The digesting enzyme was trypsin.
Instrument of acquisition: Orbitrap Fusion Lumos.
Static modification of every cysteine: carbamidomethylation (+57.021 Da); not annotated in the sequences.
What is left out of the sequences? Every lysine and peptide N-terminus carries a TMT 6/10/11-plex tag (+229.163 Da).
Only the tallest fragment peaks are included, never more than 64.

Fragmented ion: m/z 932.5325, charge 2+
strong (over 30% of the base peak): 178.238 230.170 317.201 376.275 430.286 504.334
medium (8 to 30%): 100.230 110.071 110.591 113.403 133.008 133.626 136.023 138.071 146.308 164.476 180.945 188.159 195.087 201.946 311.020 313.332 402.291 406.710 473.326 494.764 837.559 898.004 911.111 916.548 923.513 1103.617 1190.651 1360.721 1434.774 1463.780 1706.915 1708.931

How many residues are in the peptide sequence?
13 residues long.

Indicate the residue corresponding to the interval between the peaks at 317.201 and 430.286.
The match is leucine or isoleucine (L/I): gap 113.085, residue mass 113.084.

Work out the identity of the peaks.
y1+	376.28
y2+	504.33
y8+	1103.62
y9+	1190.65
y11+	1434.77
b1+	317.20
b2+	430.29
b11+	1360.72
a2+	402.29
parent-H2O++	923.51
tag ion	230.17

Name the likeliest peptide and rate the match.
SLPFSENVSAVQK (confidence 0.99)

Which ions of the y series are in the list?
y1, y2, y8, y9 and y11.

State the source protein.
protein kinase C (PKN2, A0ABI7YXM7), residues 21 to 33.